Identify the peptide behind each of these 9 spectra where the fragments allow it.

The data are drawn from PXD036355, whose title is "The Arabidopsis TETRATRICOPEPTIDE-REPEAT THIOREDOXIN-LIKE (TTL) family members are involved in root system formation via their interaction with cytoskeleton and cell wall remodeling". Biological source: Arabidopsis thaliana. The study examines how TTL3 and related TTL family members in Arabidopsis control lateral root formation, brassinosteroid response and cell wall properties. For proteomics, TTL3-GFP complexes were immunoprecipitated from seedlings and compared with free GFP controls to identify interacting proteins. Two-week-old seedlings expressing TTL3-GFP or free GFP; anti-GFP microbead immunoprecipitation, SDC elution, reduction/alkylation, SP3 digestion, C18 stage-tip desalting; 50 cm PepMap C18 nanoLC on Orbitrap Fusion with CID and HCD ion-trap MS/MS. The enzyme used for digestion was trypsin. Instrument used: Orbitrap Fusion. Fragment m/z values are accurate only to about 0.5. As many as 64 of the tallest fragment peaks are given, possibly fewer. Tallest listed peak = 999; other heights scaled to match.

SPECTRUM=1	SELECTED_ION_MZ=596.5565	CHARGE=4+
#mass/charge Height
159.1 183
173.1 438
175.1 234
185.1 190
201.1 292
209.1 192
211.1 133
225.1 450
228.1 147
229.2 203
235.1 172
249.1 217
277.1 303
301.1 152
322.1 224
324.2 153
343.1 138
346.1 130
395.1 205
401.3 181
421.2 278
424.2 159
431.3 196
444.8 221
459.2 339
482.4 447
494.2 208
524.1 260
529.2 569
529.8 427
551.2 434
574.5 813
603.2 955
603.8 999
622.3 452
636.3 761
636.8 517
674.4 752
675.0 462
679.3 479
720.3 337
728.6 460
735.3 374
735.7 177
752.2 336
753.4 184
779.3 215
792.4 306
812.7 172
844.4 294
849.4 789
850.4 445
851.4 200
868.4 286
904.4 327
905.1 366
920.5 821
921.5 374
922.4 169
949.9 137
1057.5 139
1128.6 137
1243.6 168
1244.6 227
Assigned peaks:
  173.1 a2
  175.1 y1
  201.1 b2
  211.1 y3(2+)
  322.1 y2
  346.1 b3-18
  421.2 y3
  459.2 b4-18
  574.5 y15(3+)
  622.3 y11(2+)
  674.4 y18(3+)
  679.3 y12(2+)
  720.3 y6
  728.6 y19(3+)
  735.3 y13(2+)
  752.2 y20(3+)
  792.4 y14(2+)
  849.4 y7
  850.4 y7 M+1
  904.4 y16(2+)
  920.5 y8
  921.5 y8 M+1
  1057.5 y9
  1128.6 y10
  1243.6 y11
Top candidate: EAYLVSHNLLN[Deamidated]AHAEAVEVFR
Certainty: 0.90
Matched intensity: 45% | Precursor neutral mass: 2382.197 Da

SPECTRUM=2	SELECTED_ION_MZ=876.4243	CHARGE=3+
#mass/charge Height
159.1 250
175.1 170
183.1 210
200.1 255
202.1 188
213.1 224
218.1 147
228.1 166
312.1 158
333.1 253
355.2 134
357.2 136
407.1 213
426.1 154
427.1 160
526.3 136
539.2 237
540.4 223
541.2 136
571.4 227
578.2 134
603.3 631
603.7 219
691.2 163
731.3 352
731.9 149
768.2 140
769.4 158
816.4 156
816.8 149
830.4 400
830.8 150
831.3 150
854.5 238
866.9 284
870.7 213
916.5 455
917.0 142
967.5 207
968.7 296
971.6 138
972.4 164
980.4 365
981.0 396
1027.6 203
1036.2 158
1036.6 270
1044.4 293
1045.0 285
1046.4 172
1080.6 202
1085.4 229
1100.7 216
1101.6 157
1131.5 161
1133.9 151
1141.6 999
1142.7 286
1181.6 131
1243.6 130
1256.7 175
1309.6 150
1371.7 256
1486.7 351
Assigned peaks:
  175.1 y1
  183.1 b2-17
  200.1 b2
  312.1 b3-17
  357.2 y3-18
  571.4 y10(2+)
  603.3 y5
  731.3 y6
  830.4 y7
  830.8 y15(2+)
  870.7 parent-18(3+)
  967.5 b8
  1044.4 y9
  1080.6 b9
  1085.4 y19(2+)
  1141.6 y10
  1142.7 y10 M+1
  1243.6 b10
  1256.7 y11
  1309.6 y12-18
  1371.7 b12
  1486.7 b13
Top candidate: AQEEMAH[Carbamidomethyl]LLYGADPDVVQPMTVR
Certainty: 0.45
Lower-ranked matches: AQEEM[Carbamidomethyl]AHLLYGADPDVVQPMTVR (0.20); AQEE[Carbamidomethyl]MAHLLYGADPDVVQPMTVR (0.05)
The site of the modification is ambiguous.
Precursor neutral mass: 2626.251 Da

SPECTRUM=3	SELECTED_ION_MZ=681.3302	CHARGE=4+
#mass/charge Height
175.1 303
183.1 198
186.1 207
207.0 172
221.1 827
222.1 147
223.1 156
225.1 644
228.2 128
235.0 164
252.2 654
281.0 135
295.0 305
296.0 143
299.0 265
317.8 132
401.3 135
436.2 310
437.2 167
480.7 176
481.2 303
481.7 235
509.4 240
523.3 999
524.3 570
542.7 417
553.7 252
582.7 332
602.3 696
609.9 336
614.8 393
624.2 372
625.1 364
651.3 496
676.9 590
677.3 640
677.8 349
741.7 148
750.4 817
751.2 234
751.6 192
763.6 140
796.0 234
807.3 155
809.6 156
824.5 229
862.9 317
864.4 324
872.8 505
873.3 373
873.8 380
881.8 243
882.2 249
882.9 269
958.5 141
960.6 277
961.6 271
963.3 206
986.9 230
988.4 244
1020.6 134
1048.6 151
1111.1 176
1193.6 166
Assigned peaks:
  175.1 y1
  235.0 b2-17
  252.2 b2
  436.2 y3
  523.3 y4
  651.3 y5
  676.9 parent-18(4+)
  750.4 y6
  824.5 y21(3+)
  882.2 b15(2+)
  960.6 y8
  963.3 b8
  986.9 b17(2+)
  1111.1 y19(2+)
Top candidate: HNSYTC[Carbamidomethyl]EATH[Carbamidomethyl]KTSTSPIVKSFNR
Certainty: 0.35
Lower-ranked matches: HNSYTC[Carbamidomethyl]EATHK[Carbamidomethyl]TSTSPIVKSFNR (0.30); HNSYTC[Carbamidomethyl]E[Carbamidomethyl]ATHKTSTSPIVKSFNR (0.05)
The site of the modification is ambiguous.
Precursor neutral mass: 2721.292 Da

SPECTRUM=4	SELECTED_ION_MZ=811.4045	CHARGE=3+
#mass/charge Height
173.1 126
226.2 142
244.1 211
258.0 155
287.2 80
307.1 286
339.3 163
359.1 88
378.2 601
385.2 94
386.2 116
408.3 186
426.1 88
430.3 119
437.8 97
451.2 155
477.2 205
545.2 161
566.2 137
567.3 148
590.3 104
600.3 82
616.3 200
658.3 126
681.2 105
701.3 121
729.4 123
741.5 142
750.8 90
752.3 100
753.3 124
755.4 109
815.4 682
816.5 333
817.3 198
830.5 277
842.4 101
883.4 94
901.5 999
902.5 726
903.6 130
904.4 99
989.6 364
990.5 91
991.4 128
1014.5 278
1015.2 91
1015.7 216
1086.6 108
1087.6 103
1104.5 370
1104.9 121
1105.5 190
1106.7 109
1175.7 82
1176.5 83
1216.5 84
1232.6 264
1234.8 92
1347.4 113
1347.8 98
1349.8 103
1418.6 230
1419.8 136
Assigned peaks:
  173.1 b2
  307.1 y2
  378.2 y3
  408.3 y7(2+)
  451.2 b9(2+)
  477.2 y4
  590.3 y5
  815.4 y7
  816.5 y7 M+1
  830.5 b8
  901.5 b9
  902.5 y8
  903.6 y8 M+1
  989.6 y9
  990.5 y9 M+1
  1014.5 b10
  1104.5 y10
  1175.7 y11
  1232.6 y12
  1418.6 y14
  1419.8 y14 M+1
Top candidate: TAIKETDAAIAN[Deamidated]GADSSPQLVAC[Carbamidomethyl]K
Certainty: 0.90
Matched intensity: 56% | Precursor neutral mass: 2431.192 Da

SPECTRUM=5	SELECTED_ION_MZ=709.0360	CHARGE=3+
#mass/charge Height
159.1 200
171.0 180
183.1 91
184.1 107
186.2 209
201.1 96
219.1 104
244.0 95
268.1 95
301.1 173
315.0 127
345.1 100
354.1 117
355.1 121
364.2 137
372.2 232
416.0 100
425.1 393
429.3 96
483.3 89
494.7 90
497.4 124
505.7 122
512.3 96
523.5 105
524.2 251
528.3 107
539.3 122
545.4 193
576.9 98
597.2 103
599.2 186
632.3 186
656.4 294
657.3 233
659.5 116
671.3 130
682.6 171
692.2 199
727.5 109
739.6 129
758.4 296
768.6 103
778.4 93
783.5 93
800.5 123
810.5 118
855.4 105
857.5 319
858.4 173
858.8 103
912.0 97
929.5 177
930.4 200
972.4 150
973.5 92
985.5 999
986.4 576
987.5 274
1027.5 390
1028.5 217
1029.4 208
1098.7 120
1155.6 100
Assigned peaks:
  364.2 b7(2+)
  372.2 b3
  425.1 y3
  429.3 y7(2+)
  524.2 y4
  528.3 b5
  656.4 b6
  671.3 y5
  758.4 y6
  857.5 y7
  858.4 y7 M+1
  985.5 y9
  986.4 y9 M+1
  1027.5 b10
  1028.5 b10 M+1
  1098.7 y10
  1155.6 y11
Top candidate: K[Carbamidomethyl]VSVGQAQDGIGAVSFVYDK
Certainty: 0.40
Lower-ranked matches: [Carbamidomethyl]-KVSVGQAQDGIGAVSFVYDK (0.35)
The site of the modification is ambiguous.
Precursor neutral mass: 2124.086 Da

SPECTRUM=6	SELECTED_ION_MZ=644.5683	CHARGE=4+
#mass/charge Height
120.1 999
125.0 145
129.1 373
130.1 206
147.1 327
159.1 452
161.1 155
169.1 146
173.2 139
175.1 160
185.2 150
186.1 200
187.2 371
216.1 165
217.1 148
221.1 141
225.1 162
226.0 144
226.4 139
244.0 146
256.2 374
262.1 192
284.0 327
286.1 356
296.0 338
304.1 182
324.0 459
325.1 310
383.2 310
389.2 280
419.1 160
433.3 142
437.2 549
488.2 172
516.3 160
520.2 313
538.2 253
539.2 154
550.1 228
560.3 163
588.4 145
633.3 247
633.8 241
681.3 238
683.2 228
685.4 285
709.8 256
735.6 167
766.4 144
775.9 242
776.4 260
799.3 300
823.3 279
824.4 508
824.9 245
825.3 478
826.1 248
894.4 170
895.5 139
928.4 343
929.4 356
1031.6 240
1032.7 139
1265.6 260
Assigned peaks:
  120.1 immonium F
  129.1 y1-18
  147.1 y1
  159.1 immonium W
  296.0 a2
  324.0 b2
  389.2 y3
  419.1 b3-18
  437.2 b3
  488.2 y4
  516.3 y9(2+)
  520.2 b4-18
  538.2 b4
  550.1 y14(3+)
  633.3 y11(2+)
  683.2 y12(2+)
  685.4 b5
  766.4 y6
  776.4 y13(2+)
  799.3 b6
  823.3 y7
  824.4 y14(2+)
  894.4 y8
  928.4 b7
  1031.6 y9
  1032.7 y9 M+1
  1265.6 y11
Top candidate: HWITFNEPWVFSHAGYDVGK[Carbamidomethyl]K
Certainty: 0.70
Precursor neutral mass: 2574.244 Da

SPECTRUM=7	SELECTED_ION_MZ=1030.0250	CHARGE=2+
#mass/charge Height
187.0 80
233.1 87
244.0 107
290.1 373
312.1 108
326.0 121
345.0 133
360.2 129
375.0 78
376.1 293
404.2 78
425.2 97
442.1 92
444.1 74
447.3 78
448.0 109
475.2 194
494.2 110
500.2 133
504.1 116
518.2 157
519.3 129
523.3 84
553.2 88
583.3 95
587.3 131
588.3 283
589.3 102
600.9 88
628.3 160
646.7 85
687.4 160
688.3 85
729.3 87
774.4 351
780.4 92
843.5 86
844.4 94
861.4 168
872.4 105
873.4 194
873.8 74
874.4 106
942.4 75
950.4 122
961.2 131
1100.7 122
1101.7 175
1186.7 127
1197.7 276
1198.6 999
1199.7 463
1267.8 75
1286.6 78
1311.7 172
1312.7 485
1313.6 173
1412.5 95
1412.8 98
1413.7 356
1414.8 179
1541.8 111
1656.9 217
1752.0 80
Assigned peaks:
  290.1 b3
  360.2 y3
  375.0 a4
  475.2 y4
  500.2 b5-18
  518.2 b5
  588.3 y5
  589.3 y5 M+1
  628.3 b6-18
  687.4 y6
  688.3 y6 M+1
  729.3 b7-18
  774.4 y7
  844.4 b8-17
  861.4 b8
  873.4 y8
  1101.7 y10
  1198.6 y11
  1199.7 y11 M+1
  1267.8 b12-18
  1312.7 y12
  1313.6 y12 M+1
  1413.7 y13
  1414.8 y13 M+1
  1541.8 y14
  1656.9 y15
  1752.0 y16-18
Top candidate: AAM[Oxidation]LDQTNPEVVSVLN[Deamidated]NVK
Certainty: 0.95
Matched intensity: 59% | Precursor neutral mass: 2058.035 Da

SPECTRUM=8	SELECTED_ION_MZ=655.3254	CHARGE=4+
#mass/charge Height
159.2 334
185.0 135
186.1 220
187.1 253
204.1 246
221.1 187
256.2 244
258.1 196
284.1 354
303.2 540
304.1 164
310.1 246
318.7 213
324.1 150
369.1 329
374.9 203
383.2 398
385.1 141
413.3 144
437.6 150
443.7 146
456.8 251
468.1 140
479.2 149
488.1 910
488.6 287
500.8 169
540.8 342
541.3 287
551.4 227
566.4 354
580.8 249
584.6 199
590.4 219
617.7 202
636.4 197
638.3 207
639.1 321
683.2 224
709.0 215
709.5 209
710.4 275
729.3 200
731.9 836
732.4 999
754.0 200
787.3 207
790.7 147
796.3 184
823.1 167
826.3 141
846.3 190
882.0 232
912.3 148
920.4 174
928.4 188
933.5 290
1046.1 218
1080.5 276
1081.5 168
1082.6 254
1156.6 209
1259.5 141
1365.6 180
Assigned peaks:
  159.2 immonium W
  187.1 y2-17
  204.1 y2
  303.2 y3
  383.2 b6(2+)
  456.8 b7(2+)
  488.1 y13(3+)
  540.8 y10(2+)
  551.4 b4
  590.4 y11(2+)
  636.4 a5
  638.3 y6
  683.2 y12(2+)
  731.9 y13(2+)
  787.3 y14-18(2+)
  796.3 y14(2+)
  846.3 y8
  933.5 y9
  1080.5 y10
  1081.5 y10 M+1
  1156.6 b9
  1365.6 y12
Top candidate: VKHWITFN[Deamidated]EPWVFSHAGYDVGK
Certainty: 0.95
Matched intensity: 42% | Precursor neutral mass: 2617.272 Da

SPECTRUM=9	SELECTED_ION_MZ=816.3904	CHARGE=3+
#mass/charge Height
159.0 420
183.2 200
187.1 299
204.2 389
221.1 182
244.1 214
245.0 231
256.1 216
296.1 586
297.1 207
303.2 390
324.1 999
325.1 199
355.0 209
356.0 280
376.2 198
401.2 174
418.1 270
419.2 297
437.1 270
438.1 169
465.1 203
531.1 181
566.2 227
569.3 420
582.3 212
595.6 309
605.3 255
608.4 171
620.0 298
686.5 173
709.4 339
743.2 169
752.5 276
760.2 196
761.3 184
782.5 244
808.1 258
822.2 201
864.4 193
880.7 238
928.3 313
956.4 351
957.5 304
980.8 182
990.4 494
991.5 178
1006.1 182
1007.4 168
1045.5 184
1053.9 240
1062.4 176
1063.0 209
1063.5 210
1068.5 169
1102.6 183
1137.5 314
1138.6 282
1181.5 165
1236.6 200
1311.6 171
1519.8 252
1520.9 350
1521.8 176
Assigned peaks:
  159.0 immonium W
  187.1 y2-17
  204.2 y2
  296.1 a2
  303.2 y3
  324.1 b2
  401.2 y4-17
  418.1 y4
  419.2 b3-18
  437.1 b3
  569.3 y10(2+)
  709.4 y7
  760.2 y13(2+)
  928.3 b7
  990.4 y9
  991.5 y9 M+1
  1006.1 y17(2+)
  1007.4 b8-18
  1063.0 y18(2+)
  1137.5 y10
  1138.6 y10 M+1
  1236.6 y11
  1519.8 y13
Top candidate: HWITFNEPWVFSH[Carbamidomethyl]AGYDVGK
Certainty: 0.75
Precursor neutral mass: 2446.149 Da